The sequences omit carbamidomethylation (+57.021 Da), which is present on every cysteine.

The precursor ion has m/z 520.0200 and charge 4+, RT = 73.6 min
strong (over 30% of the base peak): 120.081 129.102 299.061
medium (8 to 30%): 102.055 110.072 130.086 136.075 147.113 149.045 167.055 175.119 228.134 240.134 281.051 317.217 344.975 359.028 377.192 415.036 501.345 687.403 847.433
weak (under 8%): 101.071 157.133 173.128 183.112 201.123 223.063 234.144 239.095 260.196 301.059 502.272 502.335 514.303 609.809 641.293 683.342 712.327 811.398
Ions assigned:
147.113,y_1 +K
260.196,y_2 +L
317.217,y_3 +G
687.403,y_7
847.433,y_8 +C
609.809,y_11^2 +NEK
683.342,y_12^2 +F
129.102,y_1-H2O
130.086,y_1-NH3
240.134,b_2-NH3
120.081,b_2-H2O^2
101.071,a_1
102.055,imm E
Leading candidate: QKVENLFNEKCGEALGLK (prob. 90%)
PTMs: only the fixed ones; Molecular formula: C90H149N25O29S; Theoretical neutral mass: 2076.0674 Da; Observed mass: 2076.051 Da

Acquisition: In terms of species, the sample is from Homo sapiens. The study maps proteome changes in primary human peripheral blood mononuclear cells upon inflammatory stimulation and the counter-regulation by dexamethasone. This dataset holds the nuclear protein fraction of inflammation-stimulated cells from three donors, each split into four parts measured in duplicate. The digest was prepared with trypsin. The experiment used HCD for fragmentation.